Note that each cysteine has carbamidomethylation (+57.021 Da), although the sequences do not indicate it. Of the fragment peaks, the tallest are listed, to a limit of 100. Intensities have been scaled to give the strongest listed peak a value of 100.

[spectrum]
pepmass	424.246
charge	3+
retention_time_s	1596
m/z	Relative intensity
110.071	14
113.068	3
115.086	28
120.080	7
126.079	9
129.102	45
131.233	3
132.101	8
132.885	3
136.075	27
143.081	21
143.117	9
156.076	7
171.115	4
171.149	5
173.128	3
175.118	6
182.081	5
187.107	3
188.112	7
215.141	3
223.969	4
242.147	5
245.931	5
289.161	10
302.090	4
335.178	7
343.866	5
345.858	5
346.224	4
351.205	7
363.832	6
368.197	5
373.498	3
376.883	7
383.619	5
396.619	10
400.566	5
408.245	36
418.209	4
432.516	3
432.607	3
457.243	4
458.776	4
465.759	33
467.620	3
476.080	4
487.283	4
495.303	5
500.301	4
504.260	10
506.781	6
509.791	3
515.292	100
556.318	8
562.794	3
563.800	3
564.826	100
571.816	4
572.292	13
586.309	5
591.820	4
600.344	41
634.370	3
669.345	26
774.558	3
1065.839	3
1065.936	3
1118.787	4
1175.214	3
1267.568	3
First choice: AAVVDKIRENR
Estimated probability: 99%
Mods: none
Chemical formula: C53H95N19O17
Theoretical neutral mass: 1269.7153 Da
Share of listed intensity explained: 53%
Backbone bonds with an ion: 7 of 10
Source protein: Hexokinase-1 (HK1, P19367)
Protein positions: 839-849
Annotated peaks: 115.086 a2, 143.081 b2, 175.118 y1, 242.147 b3, 289.161 y2, 343.866 y8 3+, 400.566 y10 3+, 408.245 y6 2+, 457.243 y7-NH3 2+, 465.759 y7 2+, 506.781 y8-NH3 2+, 515.292 y8 2+, 556.318 y9-NH3 2+, 564.826 y9 2+, 600.344 y10 2+

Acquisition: Sample origin: Homo sapiens. Method used for fragmentation: HCD.